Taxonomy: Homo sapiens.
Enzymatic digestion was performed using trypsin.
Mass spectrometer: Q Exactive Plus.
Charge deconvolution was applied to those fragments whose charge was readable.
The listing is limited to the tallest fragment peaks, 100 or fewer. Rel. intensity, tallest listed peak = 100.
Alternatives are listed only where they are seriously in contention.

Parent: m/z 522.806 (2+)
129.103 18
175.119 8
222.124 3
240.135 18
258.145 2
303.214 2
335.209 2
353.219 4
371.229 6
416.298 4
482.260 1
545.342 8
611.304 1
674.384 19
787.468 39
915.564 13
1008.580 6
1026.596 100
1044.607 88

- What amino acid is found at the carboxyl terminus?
  R, arginine.

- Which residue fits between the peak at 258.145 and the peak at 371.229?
  Gap of 113.084 observed, consistent with residue mass 113.084 for leucine or isoleucine (L/I).

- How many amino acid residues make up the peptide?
  Length: 8 residues.

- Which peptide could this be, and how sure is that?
  EKLEELKR
Confidence in the match: 99%
Lower-ranked matches: n/a

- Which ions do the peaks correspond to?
  175.12 is y1, 303.21 is y2, 416.30 is y3, 545.34 is y4, 674.38 is y5, 787.47 is y6, 915.56 is y7, 258.15 is b2, 371.23 is b3, 240.14 is b2-H2O, 353.22 is b3-H2O, 482.26 is b4-H2O, 611.30 is b5-H2O, 1044.61 is prec